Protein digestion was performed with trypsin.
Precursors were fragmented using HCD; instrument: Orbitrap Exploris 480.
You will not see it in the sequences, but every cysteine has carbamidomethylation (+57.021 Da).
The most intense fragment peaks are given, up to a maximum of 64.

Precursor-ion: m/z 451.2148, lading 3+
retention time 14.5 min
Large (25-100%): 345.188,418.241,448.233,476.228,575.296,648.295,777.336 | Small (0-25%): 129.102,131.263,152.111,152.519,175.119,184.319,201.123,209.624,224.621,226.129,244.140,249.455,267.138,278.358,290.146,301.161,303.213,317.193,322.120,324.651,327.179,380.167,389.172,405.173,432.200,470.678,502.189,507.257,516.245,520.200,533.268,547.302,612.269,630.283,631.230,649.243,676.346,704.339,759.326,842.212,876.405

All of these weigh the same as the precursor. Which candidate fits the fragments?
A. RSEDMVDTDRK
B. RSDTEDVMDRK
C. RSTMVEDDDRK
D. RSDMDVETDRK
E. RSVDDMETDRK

The answer is C.

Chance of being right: 0.99
Fragment annotation: 129.102 -> y1-18; 152.111 -> y2(2+); 209.624 -> y3(2+); 226.129 -> b2-18; 244.140 -> b2; 267.138 -> y4(2+); 303.213 -> y2; 317.193 -> a3; 324.651 -> y5(2+); 327.179 -> b3-18; 345.188 -> b3; 380.167 -> y6-18(2+); 389.172 -> y6(2+); 418.241 -> y3; 448.233 -> a4; 476.228 -> b4; 502.189 -> int DDDR; 516.245 -> y4-17; 533.268 -> y4; 547.302 -> a5; 575.296 -> b5; 630.283 -> y5-18; 648.295 -> y5; 676.346 -> a6; 704.339 -> b6; 759.326 -> y6-18; 777.336 -> y6; 876.405 -> y7